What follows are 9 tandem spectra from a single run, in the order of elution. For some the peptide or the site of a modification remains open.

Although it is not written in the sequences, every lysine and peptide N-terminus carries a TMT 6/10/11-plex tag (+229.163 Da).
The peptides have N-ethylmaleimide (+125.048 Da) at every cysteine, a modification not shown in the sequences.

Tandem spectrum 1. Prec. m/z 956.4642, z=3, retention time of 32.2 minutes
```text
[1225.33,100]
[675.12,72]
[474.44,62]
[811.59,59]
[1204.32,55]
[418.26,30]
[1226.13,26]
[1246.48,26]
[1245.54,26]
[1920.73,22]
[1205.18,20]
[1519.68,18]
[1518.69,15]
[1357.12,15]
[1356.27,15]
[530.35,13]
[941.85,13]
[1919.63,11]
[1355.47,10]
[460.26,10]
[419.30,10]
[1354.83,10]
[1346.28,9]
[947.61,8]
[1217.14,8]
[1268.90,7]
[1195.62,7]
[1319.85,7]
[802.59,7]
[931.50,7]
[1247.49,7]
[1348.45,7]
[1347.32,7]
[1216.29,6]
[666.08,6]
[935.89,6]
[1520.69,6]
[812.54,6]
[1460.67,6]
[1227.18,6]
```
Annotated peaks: y3+ +WGR = 418.26; y6+ +GKD = 947.61; y6++ = 474.44; y10+ = 1348.45; y10++ = 675.12; y13++ +TGD = 811.59; y20++ = 1204.32; y21++ +E = 1268.90; b2+ +TE = 460.26; b9+ = 1245.54; b12+ +TGD = 1518.69; b16+ = 1919.63; b19++ +GKD = 1225.33; y13-H2O++ = 802.59; b19-H2O++ = 1216.29; y3+ M+1 = 419.30; b12+ M+1 = 1519.68
Candidates:
1) TEPSAWTQDTGDTNAN(+0.98)GKDWGR selected as M+1 (45%)

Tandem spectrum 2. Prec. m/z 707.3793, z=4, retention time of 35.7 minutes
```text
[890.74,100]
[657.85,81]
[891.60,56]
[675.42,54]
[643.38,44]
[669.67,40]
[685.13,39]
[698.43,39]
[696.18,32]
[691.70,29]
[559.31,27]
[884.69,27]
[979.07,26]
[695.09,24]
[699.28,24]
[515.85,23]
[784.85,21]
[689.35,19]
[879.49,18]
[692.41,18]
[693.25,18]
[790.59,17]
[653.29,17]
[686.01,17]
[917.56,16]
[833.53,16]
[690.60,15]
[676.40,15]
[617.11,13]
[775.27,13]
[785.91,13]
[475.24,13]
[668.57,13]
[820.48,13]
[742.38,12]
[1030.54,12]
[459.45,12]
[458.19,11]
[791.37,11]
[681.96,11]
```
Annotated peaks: y5+ = 820.48; y11++ = 879.49; y14++ +AGA = 979.07; y14+++ = 653.29; y15+++ +Q = 696.18; y18+++ +ANV = 790.59; b2+ +VE = 458.19; b4+ +AN = 643.38; b5+ +V = 742.38; y2+ or y6++ = 475.24
Candidates:
1) VEANVQAGAGEGKWEESEVK with a sodium ion in place of a proton (+21.982 Da) (unlocalised) (90%)

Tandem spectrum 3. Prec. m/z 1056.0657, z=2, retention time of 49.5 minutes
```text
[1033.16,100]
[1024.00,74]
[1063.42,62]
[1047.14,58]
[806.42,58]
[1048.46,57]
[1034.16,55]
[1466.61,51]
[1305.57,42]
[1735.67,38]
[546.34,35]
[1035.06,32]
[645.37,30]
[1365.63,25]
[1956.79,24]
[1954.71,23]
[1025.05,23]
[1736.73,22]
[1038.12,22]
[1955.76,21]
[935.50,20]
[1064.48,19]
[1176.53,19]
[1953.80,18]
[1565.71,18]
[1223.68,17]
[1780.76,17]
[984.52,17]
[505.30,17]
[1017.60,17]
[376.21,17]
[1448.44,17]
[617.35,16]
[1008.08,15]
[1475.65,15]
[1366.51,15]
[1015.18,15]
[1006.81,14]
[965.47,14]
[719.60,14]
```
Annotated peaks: y1+ +K = 376.21; y2+ +E = 505.30; y5+ +STL = 806.42; y6+ +E = 935.50; y7+ +L = 1048.46; y10+ +SS(+27.99)D = 1365.63; y11+ +T = 1466.61; y12+ +V = 1565.71; y14+ +SQ = 1780.76; b3+ +TSQ = 546.34; b4+ +V = 645.37; b8+ = 1063.42; b9+ +L = 1176.53; b10+ +E = 1305.57; b14+ = 1735.67; b12-H2O+ = 1475.65; a4+ = 617.35; precursor-H2O++ = 1047.14; b8+ M+1 = 1064.48; y10+ M+1 = 1366.51; b14+ M+1 = 1736.73
Candidates:
1) TSQVTSS(+27.99)DLESTLEK (45%)
2) TSQVTS(+27.99)SDLESTLEK (45%)
The site of the modification is ambiguous.

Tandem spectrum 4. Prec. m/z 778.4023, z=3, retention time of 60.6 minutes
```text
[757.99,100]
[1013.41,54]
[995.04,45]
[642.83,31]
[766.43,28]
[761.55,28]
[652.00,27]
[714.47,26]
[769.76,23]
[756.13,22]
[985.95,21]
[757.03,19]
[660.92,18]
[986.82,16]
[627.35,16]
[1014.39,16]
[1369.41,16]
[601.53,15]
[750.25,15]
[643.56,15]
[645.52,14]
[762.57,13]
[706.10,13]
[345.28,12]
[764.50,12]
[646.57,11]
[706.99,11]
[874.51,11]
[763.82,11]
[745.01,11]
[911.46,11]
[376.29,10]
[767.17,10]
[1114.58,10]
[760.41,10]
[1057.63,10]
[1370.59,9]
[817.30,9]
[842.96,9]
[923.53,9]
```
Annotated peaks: y3+ +IGR = 345.28; y6+ +CED = 817.30; y8+ +PV = 1013.41; y9+ +T = 1114.58; y12+ +D(-18.01)GT = 1369.41; b4+ = 627.35; b5+ +S = 714.47; b11++ = 660.92; b16++ = 995.04; b10-H2O++ = 601.53; b11-H2O++ = 652.00; b16-H2O++ = 985.95; y8+ M+1 = 1014.39; y12+ M+1 = 1370.59
Candidates:
1) NALVSHLD(-18.01)GTTPVCEDIGR (25%)
2) NALVSHLDGT(-18.01)TPVCEDIGR (10%)
The site of the modification is ambiguous.

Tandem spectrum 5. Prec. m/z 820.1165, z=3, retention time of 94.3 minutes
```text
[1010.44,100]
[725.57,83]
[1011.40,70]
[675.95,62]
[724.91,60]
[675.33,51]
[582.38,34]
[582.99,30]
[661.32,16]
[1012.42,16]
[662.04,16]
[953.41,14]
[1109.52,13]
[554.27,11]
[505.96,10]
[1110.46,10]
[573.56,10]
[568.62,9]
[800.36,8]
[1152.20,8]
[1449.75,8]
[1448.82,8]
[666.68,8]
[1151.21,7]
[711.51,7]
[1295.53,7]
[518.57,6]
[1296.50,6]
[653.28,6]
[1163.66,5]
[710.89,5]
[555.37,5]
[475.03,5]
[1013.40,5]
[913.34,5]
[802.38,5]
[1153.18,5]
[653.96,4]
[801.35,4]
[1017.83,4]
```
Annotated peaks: y4+ = 554.27; y6+ +MD = 800.36; y7+ +L = 913.34; y8+ +P = 1010.44; y8++ = 505.96; y9+ +V = 1109.52; y10+ +W = 1295.53; b4++ = 475.03; b5++ +S = 518.57; b6+ +Q = 1163.66; b6++ = 582.38; b7++ +W = 675.33; b8+ +V = 1448.82; b8++ = 724.91; b12++ = 953.41; b6-H2O++ = 573.56; y6+ M+1 = 801.35; y8+ M+1 = 1011.40; y9+ M+1 = 1110.46; y10+ M+1 = 1296.50; b8+ M+1 = 1449.75
Candidates:
1) KITFSQWVPLMDESYR (99%)
Backbone bonds with an ion: 8 of 15
Termini: one end was not made by the enzyme

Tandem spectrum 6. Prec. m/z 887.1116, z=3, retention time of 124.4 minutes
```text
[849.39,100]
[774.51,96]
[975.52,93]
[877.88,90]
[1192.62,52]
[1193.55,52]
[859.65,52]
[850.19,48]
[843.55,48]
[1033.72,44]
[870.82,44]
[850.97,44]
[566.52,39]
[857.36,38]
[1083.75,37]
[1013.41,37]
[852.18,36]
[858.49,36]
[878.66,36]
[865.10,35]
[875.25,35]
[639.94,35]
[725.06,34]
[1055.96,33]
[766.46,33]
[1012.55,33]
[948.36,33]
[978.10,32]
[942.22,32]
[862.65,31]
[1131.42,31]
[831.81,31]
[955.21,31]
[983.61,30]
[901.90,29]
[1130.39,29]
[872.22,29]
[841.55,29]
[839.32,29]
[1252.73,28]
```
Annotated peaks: y9+ = 1192.62; y14++ = 877.88; y15++ +Q = 942.22; b8+ = 1131.42; b15++ = 978.10
Candidates:
1) ESSGWQQVFTSPYLDWTIER selected as M+1 (70%)

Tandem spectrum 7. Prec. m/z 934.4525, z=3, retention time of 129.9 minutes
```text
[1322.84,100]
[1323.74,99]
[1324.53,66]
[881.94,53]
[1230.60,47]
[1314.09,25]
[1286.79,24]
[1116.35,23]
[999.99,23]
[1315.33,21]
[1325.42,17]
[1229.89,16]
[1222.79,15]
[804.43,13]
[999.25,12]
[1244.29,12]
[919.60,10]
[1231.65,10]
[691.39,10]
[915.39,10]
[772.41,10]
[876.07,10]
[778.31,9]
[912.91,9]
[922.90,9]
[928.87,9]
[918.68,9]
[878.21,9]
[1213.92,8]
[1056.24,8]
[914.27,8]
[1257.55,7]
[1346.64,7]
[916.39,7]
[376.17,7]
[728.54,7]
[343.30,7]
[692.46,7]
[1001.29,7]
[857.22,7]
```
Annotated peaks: y1+ +K = 376.17; y3+ +CS = 691.39; y4+ +I = 804.43; y9++ = 728.54; y10++ +V = 778.31; y12++ +SI = 878.21; y17++ = 1116.35; y18++ +C = 1229.89; b1+ +L = 343.30; b5+ = 772.41; b6+ +F = 919.60; b10+ = 1346.64; b16++ = 1056.24; b18++ +CS = 1213.92; precursor-H2O+++ = 928.87
Candidates:
1) LCGSGFQSIVSGCQEICSK with a sodium ion in place of a proton (+21.982 Da) (unlocalised) (90%)

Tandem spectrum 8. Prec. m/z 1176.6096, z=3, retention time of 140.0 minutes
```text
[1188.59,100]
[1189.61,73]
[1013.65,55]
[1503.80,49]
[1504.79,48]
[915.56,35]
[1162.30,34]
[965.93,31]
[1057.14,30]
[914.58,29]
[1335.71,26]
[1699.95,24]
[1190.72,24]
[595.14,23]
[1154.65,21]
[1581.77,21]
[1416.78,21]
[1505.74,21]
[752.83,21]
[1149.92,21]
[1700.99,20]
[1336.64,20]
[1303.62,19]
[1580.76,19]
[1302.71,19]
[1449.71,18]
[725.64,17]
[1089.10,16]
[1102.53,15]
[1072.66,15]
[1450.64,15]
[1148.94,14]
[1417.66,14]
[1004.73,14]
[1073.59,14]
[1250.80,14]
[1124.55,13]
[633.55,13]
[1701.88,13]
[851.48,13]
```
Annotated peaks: no ion series assigned
Candidates: none found

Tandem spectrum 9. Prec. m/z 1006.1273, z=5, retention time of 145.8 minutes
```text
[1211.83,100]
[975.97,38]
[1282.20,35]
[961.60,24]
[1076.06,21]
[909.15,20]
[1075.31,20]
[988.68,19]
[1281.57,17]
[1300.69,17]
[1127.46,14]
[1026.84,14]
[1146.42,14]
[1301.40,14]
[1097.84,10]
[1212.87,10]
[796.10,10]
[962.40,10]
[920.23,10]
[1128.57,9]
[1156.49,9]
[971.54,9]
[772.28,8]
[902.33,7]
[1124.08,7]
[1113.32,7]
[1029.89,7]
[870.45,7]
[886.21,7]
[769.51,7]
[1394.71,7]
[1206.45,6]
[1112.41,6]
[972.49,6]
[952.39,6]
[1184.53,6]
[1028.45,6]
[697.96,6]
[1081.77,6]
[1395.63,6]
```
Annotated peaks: y13++ = 886.21; y19+++ = 920.23; y23+++ = 1075.31; y30+++ = 1300.69; b5+ = 870.45; b6+ +T = 971.54; b7+ +G = 1028.45; b8+ +V = 1127.46; b9+ +G = 1184.53; b10+ +P = 1281.57; b11+ +L = 1394.71; b13++ +PV = 796.10; b16++ +VLF = 975.97; a9+ = 1156.49; b6+ M+1 = 972.49; b8+ M+1 = 1128.57; b11+ M+1 = 1395.63
Candidates:
1) GYYEQTGVGPLPVVLFNGM(+15.99)PFEKEQLDPDELETITMHK selected as M+1 (35%)
2) GYYEQTGVGPLPVVLFNGMPFEKEQLDPDELETITM(+15.99)HK selected as M+1 (25%)
3) GYYEQTGVGPLPVVLFN(+0.98)GM(+15.99)PFEKEQLDPDELETITMHK (15%)
4) GYYEQTGVGPLPVVLFNGMP(+15.99)FEKEQLDPDELETITMHK selected as M+1 (5%)

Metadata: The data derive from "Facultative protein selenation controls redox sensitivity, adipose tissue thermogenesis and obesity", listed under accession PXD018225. organism=Mus musculus. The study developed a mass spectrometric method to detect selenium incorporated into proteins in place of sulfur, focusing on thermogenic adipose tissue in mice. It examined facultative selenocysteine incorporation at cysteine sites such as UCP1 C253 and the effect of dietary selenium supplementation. Peptides were generated by digestion with trypsin. How were the spectra acquired? On LTQ Orbitrap Velos, using CID. Low-resolution MS/MS; allow 0.5 m/z on fragment masses.